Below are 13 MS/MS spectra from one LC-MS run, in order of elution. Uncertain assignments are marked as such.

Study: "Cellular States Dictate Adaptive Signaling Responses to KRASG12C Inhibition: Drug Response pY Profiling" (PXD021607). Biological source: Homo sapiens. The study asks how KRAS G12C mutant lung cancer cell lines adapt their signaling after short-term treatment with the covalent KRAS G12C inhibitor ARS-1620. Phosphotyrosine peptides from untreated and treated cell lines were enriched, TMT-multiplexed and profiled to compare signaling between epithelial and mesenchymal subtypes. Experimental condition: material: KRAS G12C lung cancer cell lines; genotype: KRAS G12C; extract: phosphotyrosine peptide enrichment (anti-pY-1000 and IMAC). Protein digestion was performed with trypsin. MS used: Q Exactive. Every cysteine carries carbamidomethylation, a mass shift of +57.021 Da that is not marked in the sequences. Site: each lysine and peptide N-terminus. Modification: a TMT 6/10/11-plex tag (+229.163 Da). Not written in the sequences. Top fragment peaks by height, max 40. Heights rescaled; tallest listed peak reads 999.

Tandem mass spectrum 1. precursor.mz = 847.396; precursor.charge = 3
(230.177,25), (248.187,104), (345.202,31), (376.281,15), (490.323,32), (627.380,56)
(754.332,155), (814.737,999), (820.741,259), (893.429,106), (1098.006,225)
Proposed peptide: DMYDKEY[+79.9663]Y[+79.9663]SVHNK isolated at M+1
Estimated probability: 75%
Not ruled out: DMYDKEYY[+79.9663]S[+79.9663]VHNK isolated at M+1, 5%; DMYDKEY[+79.9663]YS[+79.9663]VHNK isolated at M+1, 5%; other, 15%
Fragment assignments for the first candidate: 376.281: y1 | 490.323: y2 | 627.380: y3 | 893.429: y9++ | 1098.006: y12++ | 345.202: b1 | 754.332: b4

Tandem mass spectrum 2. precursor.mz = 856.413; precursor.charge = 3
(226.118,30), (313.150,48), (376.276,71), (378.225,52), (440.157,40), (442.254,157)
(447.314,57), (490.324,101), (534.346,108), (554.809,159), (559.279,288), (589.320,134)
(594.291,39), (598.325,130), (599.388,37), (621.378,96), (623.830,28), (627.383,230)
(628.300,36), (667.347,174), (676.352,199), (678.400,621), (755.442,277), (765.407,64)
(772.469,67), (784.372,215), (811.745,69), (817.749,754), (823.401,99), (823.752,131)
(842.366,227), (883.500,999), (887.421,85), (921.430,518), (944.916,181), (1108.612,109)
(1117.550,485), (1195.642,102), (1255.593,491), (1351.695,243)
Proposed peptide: FIHQQPQSSS[+79.9663]PVY[+79.9663]GSSAK isolated at M+1
Estimated probability: 80%
Not ruled out: FIHQQPQSS[+79.9663]SPVY[+79.9663]GSSAK isolated at M+1, 15%
Fragment assignments for the first candidate: 376.276: y1 | 447.314: y2 | 534.346: y3 | 621.378: y4 | 678.400: y5 | 921.430: y6 | 1117.550: y8 | 559.279: y8++ | 842.366: y13++ | 490.324: b2 | 627.383: b3 | 755.442: b4 | 378.225: b4++ | 883.500: b5 | 442.254: b5++ | 1108.612: b7 | 554.809: b7++ | 1195.642: b8 | 598.325: b8++ | 823.401: b12++ | 944.916: b13++ | 589.320: b8-H2O++ | 1351.695: b10-H3PO4 | 676.352: b10-H3PO4++ | 599.388: a3 | 226.118: int(QP) | 313.150: int(PQS) | 440.157: int(PVY[+79.9663])

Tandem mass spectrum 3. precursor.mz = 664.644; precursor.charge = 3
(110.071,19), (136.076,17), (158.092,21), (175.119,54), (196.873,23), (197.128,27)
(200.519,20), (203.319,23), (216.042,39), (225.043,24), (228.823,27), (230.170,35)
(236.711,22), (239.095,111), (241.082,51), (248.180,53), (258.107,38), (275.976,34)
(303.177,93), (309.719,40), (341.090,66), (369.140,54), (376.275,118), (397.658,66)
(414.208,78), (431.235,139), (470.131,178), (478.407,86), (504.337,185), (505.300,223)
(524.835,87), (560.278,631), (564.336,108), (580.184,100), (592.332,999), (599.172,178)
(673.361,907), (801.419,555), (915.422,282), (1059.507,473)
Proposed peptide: FQSPY[+79.9663]EEQLEQQR isolated at M+1
Estimated probability: 95%
Fragment assignments: 175.119: y1 | 303.177: y2 | 431.235: y3 | 560.278: y4 | 673.361: y5 | 801.419: y6 | 1059.507: y8 | 505.300: b2 | 592.332: b3 | 158.092: y1-NH3 | 414.208: y3-NH3 | 564.336: a3 | 258.107: int(EQ) | 341.090: int(PY[+79.9663]) | 470.131: int(PY[+79.9663]E) | 599.172: int(PY[+79.9663]EE) | 136.076: immonium Y | 216.042: immonium Y(ph) | 230.170: intact tag

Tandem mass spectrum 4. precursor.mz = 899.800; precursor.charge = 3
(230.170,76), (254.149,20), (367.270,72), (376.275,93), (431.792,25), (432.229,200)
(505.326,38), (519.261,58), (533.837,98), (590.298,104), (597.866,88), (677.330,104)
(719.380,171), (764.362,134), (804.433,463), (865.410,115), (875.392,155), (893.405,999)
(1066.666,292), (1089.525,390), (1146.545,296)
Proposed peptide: SDSASSEPVGIY[+79.9663]QGFEKK isolated at M+1
Estimated probability: 99%
Fragment assignments: 376.275: y1 | 367.270: y2++ | 431.792: y3++ | 505.326: y4++ | 1066.666: y5 | 533.837: y5++ | 597.866: y6++ | 719.380: y7++ | 804.433: y9++ | 432.229: b2 | 519.261: b3 | 590.298: b4 | 677.330: b5 | 764.362: b6 | 893.405: b7 | 1089.525: b9 | 1146.545: b10 | 875.392: b7-H2O | 865.410: a7 | 254.149: int(PVG) | 230.170: intact tag

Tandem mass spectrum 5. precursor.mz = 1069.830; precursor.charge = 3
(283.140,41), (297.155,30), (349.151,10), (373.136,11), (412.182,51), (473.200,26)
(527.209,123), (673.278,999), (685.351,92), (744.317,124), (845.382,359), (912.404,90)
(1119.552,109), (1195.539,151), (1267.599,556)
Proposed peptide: Y[+79.9663]VLCPSTTPSPAQPADRGSPAAPGQEDGA isolated at M+1
Estimated probability: 60%
Not ruled out: other, 40%
Fragment assignments: 673.278: y7 | 744.317: y8 | 912.404: y10 | 473.200: b1 | 685.351: b3 | 845.382: b4 | 1267.599: b22++ | 373.136: y4-H2O | 1195.539: y13-NH3 | 283.140: int(PGQ) | 297.155: int(PAQ) | 412.182: int(QPAD) | 527.209: int(PGQED)

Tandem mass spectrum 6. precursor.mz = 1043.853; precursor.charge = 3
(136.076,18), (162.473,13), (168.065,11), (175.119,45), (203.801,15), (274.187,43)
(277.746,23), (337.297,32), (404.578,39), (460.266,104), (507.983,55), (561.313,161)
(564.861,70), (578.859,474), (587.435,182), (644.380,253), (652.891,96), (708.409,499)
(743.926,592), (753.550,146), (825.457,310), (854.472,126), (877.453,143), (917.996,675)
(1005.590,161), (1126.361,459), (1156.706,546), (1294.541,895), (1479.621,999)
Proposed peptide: KPSVSAQMQAYGQSSY[+79.9663]STQTWVR isolated at M+1
Estimated probability: 99%
Fragment assignments: 175.119: y1 | 274.187: y2 | 460.266: y3 | 561.313: y4 | 877.453: y7 | 1294.541: y10 | 1479.621: y12 | 1156.706: b7 | 578.859: b7++ | 644.380: b8++ | 708.409: b9++ | 743.926: b10++ | 825.457: b11++ | 917.996: b13++ | 136.076: immonium Y

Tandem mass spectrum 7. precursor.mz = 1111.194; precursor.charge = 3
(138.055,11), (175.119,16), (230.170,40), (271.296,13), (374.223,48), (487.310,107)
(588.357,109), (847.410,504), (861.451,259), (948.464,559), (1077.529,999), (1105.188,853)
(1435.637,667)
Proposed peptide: GSLTGSETDNEDVYTFKT[+79.9663]PSNTLCR isolated at M+1
Estimated probability: 65%
Not ruled out: GSLTGSETDNEDVY[+79.9663]TFKTPSNTLCR isolated at M+1, 15%; GSLTGSETDNEDVYT[+79.9663]FKTPSNTLCR isolated at M+1, 5%
Fragment assignments for the first candidate: 175.119: y1 | 847.410: y7 | 948.464: y13++ | 374.223: b2 | 487.310: b3 | 588.357: b4 | 861.451: b7 | 1077.529: b9 | 1435.637: b12 | 1105.188: prec-NH3+++ | 230.170: intact tag

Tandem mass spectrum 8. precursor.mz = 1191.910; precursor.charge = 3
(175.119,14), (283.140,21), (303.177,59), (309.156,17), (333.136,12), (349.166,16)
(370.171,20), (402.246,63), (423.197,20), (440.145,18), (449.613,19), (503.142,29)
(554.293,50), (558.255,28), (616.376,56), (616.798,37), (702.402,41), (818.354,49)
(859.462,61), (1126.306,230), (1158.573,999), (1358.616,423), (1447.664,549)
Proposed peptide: ISNSATY[+79.9663]SGSVAPANSALGQTQPSDQDTLVQR isolated at M+1
Estimated probability: 80%
Not ruled out: other, 20%
Fragment assignments: 175.119: y1 | 303.177: y2 | 402.246: y3 | 616.376: y5 | 859.462: y7 | 1158.573: y10 | 702.402: b5 | 1447.664: b12 | 1358.616: b11-H2O | 283.140: int(PAN) | 370.171: int(PANS) | 554.293: int(PANSAL)

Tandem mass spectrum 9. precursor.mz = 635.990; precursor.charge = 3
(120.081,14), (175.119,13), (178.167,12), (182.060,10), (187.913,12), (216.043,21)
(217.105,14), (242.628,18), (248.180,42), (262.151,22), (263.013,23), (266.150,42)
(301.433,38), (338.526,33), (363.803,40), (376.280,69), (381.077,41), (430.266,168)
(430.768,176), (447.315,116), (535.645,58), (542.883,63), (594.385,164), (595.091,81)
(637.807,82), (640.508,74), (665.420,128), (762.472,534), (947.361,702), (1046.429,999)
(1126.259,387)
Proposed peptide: EETY[+79.9663]DVPPAFAK isolated at M+1
Estimated probability: 95%
Fragment assignments: 376.280: y1 | 447.315: y2 | 594.385: y3 | 665.420: y4 | 762.472: y5 | 430.266: y6++ | 947.361: b5 | 1046.429: b6 | 266.150: int(PPA) | 120.081: immonium F | 216.043: immonium Y(ph) | 430.768: y6++ iso1

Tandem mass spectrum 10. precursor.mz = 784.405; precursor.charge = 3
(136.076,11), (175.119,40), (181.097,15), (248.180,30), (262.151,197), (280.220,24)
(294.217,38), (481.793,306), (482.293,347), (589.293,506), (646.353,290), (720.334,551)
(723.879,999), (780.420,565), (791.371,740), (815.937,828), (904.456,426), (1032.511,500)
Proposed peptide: KYPDY[+79.9663]IQIAMPTESR isolated at M+1
Estimated probability: 95%
Fragment assignments: 175.119: y1 | 262.151: y2 | 589.293: y5 | 720.334: y6 | 791.371: y7 | 904.456: y8 | 1032.511: y9 | 294.217: b1++ | 481.793: b4++ | 723.879: b7++ | 780.420: b8++ | 815.937: b9++ | 136.076: immonium Y | 482.293: b4++ iso1

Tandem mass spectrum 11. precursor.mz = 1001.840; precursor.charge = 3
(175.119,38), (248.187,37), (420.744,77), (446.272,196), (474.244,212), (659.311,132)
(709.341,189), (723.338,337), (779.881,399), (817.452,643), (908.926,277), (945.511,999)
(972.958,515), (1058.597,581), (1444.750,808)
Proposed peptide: EDRPISFY[+79.9663]QLGSNQLQSNAVSLAR isolated at M+1
Estimated probability: 85%
Not ruled out: other, 15%
Fragment assignments: 175.119: y1 | 446.272: y4 | 817.452: y8 | 945.511: y9 | 1058.597: y10 | 1444.750: y14 | 474.244: b2 | 420.744: b5++ | 659.311: b8++ | 723.338: b9++ | 779.881: b10++ | 908.926: b13++ | 972.958: b14++

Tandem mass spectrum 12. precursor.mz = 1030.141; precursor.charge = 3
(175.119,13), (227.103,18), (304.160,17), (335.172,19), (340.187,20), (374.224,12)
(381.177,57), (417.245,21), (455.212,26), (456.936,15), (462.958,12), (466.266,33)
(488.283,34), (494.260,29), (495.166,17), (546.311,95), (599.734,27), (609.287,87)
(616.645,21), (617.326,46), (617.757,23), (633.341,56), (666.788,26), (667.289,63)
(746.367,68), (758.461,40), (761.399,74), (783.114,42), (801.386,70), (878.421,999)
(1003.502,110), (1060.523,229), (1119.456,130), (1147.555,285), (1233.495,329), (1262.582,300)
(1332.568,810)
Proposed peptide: GSTASQY[+79.9663]DNVPGPELDSGASVEEALER isolated at M+1
Estimated probability: 99%
Fragment assignments: 175.119: y1 | 304.160: y2 | 417.245: y3 | 488.283: y4 | 617.326: y5 | 746.367: y6 | 1003.502: y9 | 1060.523: y10 | 1147.555: y11 | 1262.582: y12 | 801.386: y15++ | 878.421: y17++ | 374.224: b2 | 546.311: b4 | 633.341: b5 | 761.399: b6 | 1119.456: b8 | 1233.495: b9 | 1332.568: b10 | 227.103: int(PE) | 340.187: int(PEL) | 381.177: int(PGPE) | 455.212: int(PELD) | 494.260: int(PGPEL) | 609.287: int(PGPELD)

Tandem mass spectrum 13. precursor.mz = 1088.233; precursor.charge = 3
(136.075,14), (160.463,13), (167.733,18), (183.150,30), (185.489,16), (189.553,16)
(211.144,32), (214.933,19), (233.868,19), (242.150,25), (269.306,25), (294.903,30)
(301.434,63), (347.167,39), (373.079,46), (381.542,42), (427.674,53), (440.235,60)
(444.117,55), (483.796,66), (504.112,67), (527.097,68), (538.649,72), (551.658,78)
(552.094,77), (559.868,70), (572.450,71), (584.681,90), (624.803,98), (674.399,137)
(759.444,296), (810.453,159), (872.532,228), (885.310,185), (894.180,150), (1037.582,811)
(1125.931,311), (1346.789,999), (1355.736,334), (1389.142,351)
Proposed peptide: EVTTVLQADSAEY[+79.9663]AQPLVGGIVGTLHQR isolated at M+1
Estimated probability: 50%
Not ruled out: EVTTVLQADS[+79.9663]AEYAQPLVGGIVGTLHQR isolated at M+1, 10%; other, 40%
Fragment assignments for the first candidate: 440.235: y3 | 810.453: y7 | 1037.582: y10 | 1346.789: y13 | 759.444: b5 | 872.532: b6 | 183.150: int(PL-CO) | 211.144: int(PL) | 242.150: int(LQ) | 373.079: int(EY[+79.9663]) | 444.117: int(AEY[+79.9663]) | 136.075: immonium Y